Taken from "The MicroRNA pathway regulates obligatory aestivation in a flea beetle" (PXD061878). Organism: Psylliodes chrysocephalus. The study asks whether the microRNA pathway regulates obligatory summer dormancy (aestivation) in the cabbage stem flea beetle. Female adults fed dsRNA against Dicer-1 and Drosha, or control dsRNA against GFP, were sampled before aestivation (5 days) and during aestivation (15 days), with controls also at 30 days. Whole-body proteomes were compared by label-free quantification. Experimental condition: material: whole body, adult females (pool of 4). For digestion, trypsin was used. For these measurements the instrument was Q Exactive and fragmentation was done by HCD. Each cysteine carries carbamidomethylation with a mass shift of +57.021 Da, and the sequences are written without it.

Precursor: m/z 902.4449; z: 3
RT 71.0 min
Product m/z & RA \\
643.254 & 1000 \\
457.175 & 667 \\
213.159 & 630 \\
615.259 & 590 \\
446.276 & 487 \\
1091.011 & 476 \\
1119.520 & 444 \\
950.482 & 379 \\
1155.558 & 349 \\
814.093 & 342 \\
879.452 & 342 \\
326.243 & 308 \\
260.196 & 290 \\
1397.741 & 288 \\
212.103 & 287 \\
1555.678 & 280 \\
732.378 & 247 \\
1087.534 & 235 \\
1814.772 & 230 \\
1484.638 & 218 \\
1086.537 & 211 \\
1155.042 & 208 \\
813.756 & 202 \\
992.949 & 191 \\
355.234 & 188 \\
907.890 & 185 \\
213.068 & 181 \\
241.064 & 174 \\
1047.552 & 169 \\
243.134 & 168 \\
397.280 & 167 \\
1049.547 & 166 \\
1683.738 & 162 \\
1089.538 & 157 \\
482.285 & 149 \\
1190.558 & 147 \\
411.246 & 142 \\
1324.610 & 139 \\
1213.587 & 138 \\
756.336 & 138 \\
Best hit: LVLAAGPVGIMQACCDVAFSYAHVR
Confidence: probable
Mods: only the fixed ones | Chemical formula: C119H189N33O33S3 | Mass error: -5.9 ppm | Share of listed intensity explained: 47% | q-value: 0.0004 | Organism: Psylliodes chrysocephalus
Annotated peaks: 411.246: y3, 482.285: y4, 732.378: y6, 879.452: y7, 950.482: y8, 1049.547: y9, 1324.610: y11, 1484.638: y12, 1555.678: y13, 1683.738: y14, 1814.772: y15, 907.890: y15^2+, 992.949: y17^2+, 1091.011: y19^2+, 1119.520: y20^2+, 1155.042: y21^2+, 1190.558: y22^2+, 213.159: b2, 326.243: b3, 397.280: b4, 355.234: int VLAA